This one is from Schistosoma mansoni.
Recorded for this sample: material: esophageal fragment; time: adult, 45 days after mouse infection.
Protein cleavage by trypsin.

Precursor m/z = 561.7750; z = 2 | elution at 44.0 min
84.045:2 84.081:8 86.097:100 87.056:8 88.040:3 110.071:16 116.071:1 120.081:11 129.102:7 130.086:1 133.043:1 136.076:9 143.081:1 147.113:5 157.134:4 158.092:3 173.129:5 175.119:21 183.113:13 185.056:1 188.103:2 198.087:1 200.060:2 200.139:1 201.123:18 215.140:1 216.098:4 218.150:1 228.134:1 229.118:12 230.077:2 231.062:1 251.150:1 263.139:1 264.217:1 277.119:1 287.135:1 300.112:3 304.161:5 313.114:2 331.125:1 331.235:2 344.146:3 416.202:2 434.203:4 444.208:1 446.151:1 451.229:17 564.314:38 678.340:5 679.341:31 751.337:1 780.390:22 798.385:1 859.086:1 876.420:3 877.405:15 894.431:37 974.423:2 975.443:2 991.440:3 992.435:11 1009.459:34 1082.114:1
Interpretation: LDNTDIFER
Reliability: 0.99
Modified residues: none | Mass error: +0.1 ppm | Intensity explained: 79% | Backbone bonds with an ion: 8 of 8 | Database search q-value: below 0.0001 | Precursor neutral mass: 1121.535 Da
Matched peaks: 175.119: y1+, 304.161: y2+, 451.229: y3+, 564.314: y4+, 679.341: y5+, 780.390: y6+, 894.431: y7+, 1009.459: y8+, 229.118: b2+, 444.208: b4+, 158.092: y1-NH3+, 287.135: y2-NH3+, 434.203: y3-NH3+, 876.420: y7-H2O+, 877.405: y7-NH3+, 991.440: y8-H2O+, 992.435: y8-NH3+, 201.123: a2+, 188.103: int(NT-CO), 198.087: int(NT-H2O), 216.098: int(NT), 230.077: int(DN), 277.119: int(FE), 313.114: int(DNT-H2O), 331.125: int(DNT), 446.151: int(DNTD), 84.045: imm. E-H2O, 86.097: imm. L/I, 87.056: imm. N, 88.040: imm. D, 120.081: imm. F